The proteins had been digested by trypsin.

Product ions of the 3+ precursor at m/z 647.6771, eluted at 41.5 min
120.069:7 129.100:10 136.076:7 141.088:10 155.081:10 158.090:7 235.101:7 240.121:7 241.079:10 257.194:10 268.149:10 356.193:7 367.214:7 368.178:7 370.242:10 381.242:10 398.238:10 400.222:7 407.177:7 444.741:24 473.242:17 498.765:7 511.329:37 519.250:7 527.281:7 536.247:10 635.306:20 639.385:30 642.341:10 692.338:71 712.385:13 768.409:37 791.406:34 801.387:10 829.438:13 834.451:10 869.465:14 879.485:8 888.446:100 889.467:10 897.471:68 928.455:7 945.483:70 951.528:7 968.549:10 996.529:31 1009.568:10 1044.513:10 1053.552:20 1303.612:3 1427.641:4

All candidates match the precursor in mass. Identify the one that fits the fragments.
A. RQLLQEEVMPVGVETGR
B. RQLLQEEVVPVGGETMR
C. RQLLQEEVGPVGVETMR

The answer is C, RQLLQEEVGPVGVETMR. The number of matched b and y ions is 6 for A, 7 for B and 14 for C.

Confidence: 0.99
Fragment annotation: 155.081 (GP internal); 158.090 (y1-NH3); 444.741 (y8 2+); 473.242 (y9 2+); 498.765 (b8 2+); 511.329 (b4); 527.281 (b9 2+); 536.247 (y4); 635.306 (y5); 639.385 (b5); 692.338 (y6); 791.406 (y7); 879.485 (b7-H2O); 888.446 (y8); 897.471 (b7); 928.455 (y9-NH3); 945.483 (y9); 968.549 (a8); 996.529 (b8); 1053.552 (b9)